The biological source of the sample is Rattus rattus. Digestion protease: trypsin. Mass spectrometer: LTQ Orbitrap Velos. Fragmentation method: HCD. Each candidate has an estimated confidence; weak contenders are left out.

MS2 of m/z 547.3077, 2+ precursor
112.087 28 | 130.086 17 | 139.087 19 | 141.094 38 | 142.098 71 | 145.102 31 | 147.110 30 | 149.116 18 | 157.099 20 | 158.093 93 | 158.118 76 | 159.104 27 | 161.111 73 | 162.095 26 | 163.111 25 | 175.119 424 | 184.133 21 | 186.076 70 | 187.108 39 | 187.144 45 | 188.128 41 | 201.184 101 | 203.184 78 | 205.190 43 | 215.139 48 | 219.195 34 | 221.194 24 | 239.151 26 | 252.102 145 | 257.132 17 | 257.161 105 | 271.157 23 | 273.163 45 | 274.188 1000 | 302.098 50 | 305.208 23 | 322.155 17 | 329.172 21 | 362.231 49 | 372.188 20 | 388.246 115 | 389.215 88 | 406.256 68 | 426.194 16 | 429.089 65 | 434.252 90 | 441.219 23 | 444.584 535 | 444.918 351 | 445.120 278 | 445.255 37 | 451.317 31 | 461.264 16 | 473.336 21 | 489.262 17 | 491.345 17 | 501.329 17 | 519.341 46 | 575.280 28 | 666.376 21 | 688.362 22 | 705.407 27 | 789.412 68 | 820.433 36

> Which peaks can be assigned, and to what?
175.119 y1 +R; 274.188 y2 +V; 389.215 y3 +D; 575.280 y5 +AD; 688.362 y6 +L; 406.256 b1 +(+304.21)-T; 519.341 b2 +L; 705.407 b4 +AD; 820.433 b5 +D; 158.093 y1-NH3; 257.161 y2-NH3; 372.188 y3-NH3; 501.329 b2-H2O; 491.345 a2; 302.098 int. ADD; 112.087 R-NH3 immonium; 305.208 whole tag

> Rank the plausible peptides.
{"(+304.21)-TLADDVR": "confident, 99%"}

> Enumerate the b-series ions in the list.
b1, b2, b4 and b5.

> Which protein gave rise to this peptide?
Diaphanous-related formin 2 (Diaph2, A0A8I5ZUN2, Rattus norvegicus), residues 52 to 58.

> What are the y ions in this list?
y1, y2, y3, y5 and y6.